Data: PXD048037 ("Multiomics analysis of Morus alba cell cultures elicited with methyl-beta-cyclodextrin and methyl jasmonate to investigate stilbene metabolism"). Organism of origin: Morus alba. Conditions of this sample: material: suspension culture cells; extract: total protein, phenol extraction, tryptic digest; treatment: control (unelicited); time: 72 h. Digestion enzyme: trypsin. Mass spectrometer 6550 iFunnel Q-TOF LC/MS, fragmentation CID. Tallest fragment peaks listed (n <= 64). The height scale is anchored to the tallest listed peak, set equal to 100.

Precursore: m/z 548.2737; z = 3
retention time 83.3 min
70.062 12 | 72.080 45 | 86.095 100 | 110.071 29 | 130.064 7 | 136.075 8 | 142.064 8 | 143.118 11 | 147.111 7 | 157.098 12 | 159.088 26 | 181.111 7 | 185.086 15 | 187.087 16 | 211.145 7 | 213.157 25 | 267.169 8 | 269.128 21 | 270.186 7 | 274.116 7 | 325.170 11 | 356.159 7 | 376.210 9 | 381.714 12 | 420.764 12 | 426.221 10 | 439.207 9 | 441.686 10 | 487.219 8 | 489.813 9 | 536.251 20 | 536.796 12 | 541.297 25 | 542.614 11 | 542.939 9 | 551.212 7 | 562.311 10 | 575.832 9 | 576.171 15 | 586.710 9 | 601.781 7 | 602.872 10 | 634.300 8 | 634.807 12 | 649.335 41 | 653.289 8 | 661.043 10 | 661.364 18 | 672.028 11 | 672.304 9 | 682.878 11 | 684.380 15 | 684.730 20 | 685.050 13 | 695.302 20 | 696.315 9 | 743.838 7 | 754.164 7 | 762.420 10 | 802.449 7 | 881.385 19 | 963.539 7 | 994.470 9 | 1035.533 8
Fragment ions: 86.095 [imm L/I] | 72.080 [imm V] | 649.335 [y_6] | 536.251 [y_5] | 695.302 [b_6] | 881.385 [b_7] | 381.714 [y_7^2+] | 325.170 [y_6^2+] | 762.420 [y_7] | 994.470 [b_8] | 136.075 [imm Y] | 147.111 [y_1]
Match: DPYGYVWLIC(+57.02)SAAK
Match probability: 0.90
Other contenders: none
Modifications: carbamidomethylation on C10 | Molecular formula: C77H111N17O21S | Theoretical neutral mass: 1641.7861 Da | Precursor error: +8.0 ppm | Explained intensity: 34% | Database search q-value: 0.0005 | From protein: VOC domain-containing protein (L484_015849, W9RDZ4) | Location: 144-157 | Precursor neutral mass: 1641.799 Da